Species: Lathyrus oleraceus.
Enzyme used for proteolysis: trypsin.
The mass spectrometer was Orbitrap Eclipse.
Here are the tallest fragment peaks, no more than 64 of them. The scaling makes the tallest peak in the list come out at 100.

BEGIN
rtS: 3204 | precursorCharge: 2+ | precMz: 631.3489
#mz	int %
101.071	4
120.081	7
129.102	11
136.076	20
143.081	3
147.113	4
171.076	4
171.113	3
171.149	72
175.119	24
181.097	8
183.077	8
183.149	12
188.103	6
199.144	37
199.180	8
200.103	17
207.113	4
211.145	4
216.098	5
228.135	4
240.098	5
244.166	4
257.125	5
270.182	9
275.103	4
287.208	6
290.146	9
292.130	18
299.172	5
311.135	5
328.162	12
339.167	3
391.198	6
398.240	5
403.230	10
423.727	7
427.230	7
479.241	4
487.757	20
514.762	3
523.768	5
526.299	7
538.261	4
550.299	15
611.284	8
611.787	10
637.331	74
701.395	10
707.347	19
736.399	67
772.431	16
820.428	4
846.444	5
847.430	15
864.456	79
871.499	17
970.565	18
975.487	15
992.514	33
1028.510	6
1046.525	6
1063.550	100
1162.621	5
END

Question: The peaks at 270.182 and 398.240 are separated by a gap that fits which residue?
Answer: The difference is 128.058, which corresponds to glutamine (Q), residue mass 128.059.

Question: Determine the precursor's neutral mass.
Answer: It comes to 1260.683 Da, via (m/z − 1.00728) × 2.

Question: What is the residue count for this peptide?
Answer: 11 residues in total.

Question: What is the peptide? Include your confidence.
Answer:
1. VVAQQVSFIDR | near certain, 99%

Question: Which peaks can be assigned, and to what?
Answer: [(101.071, "imm. Q"), (120.081, "imm. F"), (171.113, "internal VA"), (171.149, "a2"), (175.119, "y1"), (199.144, "b2"), (200.103, "internal AQ"), (228.135, "internal QV"), (257.125, "internal QQ"), (270.182, "b3"), (290.146, "y2"), (299.172, "internal VAQ"), (328.162, "internal AQQ"), (398.240, "b4"), (403.230, "y3"), (423.727, "y7-H2O 2+"), (427.230, "internal VAQQ"), (487.757, "y8-H2O 2+"), (523.768, "y9-NH3 2+"), (526.299, "b5"), (550.299, "y4"), (637.331, "y5"), (736.399, "y6"), (846.444, "y7-H2O"), (847.430, "y7-NH3"), (864.456, "y7"), (975.487, "y8-NH3"), (992.514, "y8"), (1046.525, "y9-NH3"), (1063.550, "y9"), (1162.621, "y10")]

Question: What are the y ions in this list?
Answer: y1, y2, y3, y4, y5, y6, y7, y8, y9 and y10.